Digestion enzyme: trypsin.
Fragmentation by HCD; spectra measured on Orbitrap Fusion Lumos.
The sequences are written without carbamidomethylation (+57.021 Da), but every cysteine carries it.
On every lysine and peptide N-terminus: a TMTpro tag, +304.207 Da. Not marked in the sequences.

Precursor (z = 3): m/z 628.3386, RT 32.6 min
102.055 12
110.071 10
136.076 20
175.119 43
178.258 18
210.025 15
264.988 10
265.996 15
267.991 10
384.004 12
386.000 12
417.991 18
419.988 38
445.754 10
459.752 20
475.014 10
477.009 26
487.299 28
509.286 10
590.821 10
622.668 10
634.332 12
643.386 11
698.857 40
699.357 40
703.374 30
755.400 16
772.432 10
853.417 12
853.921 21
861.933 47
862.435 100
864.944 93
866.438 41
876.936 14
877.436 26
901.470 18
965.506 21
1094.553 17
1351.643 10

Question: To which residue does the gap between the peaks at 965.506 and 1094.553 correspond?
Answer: The observed gap, 129.047, agrees with the residue mass of glutamate (E), 129.043.

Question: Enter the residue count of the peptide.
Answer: It contains 13 residues.

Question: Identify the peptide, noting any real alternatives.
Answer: ARQEEVYSELQAR
Match confidence: 0.99

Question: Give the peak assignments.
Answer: 102.06 (imm(E)), 136.08 (imm(Y)), 175.12 (y(1)), 459.75 (b(5) 2+), 487.30 (y(4)), 509.29 (b(6) 2+), 590.82 (b(7) 2+), 634.33 (b(8) 2+), 643.39 (b(3)-NH3), 698.86 (b(9) 2+), 699.36 (b(9) 2+ isotope), 703.37 (y(6)), 755.40 (b(10) 2+), 772.43 (b(4)-NH3), 866.44 (y(7)), 901.47 (b(5)-NH3), 965.51 (y(8)), 1094.55 (y(9)), 1351.64 (y(11))

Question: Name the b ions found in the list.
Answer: b5, b6, b7, b8, b9 and b10.